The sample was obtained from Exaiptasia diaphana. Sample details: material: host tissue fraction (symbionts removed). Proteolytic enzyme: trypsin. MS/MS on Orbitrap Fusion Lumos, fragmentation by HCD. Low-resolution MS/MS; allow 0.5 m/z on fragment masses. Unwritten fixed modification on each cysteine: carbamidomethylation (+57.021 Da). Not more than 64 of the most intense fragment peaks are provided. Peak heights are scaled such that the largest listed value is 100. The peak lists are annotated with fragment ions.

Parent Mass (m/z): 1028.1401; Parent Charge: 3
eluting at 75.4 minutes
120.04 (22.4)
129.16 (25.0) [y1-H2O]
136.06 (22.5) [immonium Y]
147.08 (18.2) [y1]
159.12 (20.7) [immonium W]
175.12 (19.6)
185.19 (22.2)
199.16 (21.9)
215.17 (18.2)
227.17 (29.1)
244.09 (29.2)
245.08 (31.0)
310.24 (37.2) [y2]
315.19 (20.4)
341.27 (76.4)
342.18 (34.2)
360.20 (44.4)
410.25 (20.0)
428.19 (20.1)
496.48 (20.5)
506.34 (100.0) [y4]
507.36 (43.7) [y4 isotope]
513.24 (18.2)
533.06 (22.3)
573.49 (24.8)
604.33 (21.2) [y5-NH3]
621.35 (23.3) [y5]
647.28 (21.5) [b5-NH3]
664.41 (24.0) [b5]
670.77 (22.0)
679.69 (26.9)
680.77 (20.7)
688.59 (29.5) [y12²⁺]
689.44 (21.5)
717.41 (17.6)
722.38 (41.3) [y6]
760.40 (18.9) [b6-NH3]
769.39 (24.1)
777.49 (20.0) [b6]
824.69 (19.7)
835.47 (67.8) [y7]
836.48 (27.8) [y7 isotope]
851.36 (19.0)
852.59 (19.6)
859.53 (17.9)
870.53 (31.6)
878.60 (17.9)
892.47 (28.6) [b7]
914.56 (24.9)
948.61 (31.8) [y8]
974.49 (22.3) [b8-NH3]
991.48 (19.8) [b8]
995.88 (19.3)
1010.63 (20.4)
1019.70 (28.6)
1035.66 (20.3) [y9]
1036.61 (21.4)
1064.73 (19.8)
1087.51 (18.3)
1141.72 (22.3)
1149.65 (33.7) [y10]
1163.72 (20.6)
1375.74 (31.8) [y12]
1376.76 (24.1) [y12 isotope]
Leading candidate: WYENAIDVIDEDEDPENSLLTDPVYK, probability 0.99
Molecular formula: C137H200N30O51
Precursor mass error: +0.2 ppm
Bond coverage: 14 of 25
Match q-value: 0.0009
Protein: Alpha-type protein kinase domain-containing protein (A0A913YW37)
Organism: Exaiptasia diaphana
Measured neutral mass: 3081.398 Da
Order taken from the database: W1-A5, I9-D14, P15-E16, P23-V24